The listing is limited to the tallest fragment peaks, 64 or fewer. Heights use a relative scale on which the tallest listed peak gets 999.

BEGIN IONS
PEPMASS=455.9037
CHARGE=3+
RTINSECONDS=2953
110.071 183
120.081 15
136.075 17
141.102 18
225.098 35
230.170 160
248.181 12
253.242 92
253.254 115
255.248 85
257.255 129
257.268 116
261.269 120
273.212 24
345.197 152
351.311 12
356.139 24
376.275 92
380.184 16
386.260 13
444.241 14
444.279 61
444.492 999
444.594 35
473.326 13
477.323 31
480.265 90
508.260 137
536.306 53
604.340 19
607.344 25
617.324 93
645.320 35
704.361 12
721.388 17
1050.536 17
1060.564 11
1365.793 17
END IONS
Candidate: [TMT6plex]-DYHNAC[Carbamidomethyl]K[TMT6plex] (99%)
Calculated mass: 1364.6913 Da; Mass error: -1.5 ppm; Intensity explained: 35%; Bonds covered: 6 of 6; Protein: Protein kinase C and casein kinase substrate in neurons protein (MGAL_10B024475, A0A8B6CA66); Location: 153-159; Protein's organism: Mytilus galloprovincialis; Neutral mass: 1364.689 Da; Stretches of unproven order: none
Fragment matches:
110.071: H immonium
136.075: Y immonium
230.170: tag ion
345.197: b1
376.275: y1
380.184: b4(2+)
480.265: a2
508.260: b2
536.306: y2
607.344: y3
617.324: a3
645.320: b3
704.361: y4-NH3
721.388: y4

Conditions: Species of origin: Mytilus galloprovincialis. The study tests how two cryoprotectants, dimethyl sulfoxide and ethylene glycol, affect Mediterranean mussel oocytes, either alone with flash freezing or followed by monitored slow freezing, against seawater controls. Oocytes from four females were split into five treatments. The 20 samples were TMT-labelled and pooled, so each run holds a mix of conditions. Protein cleavage by trypsin. Mass spectrometer: LTQ Orbitrap Elite.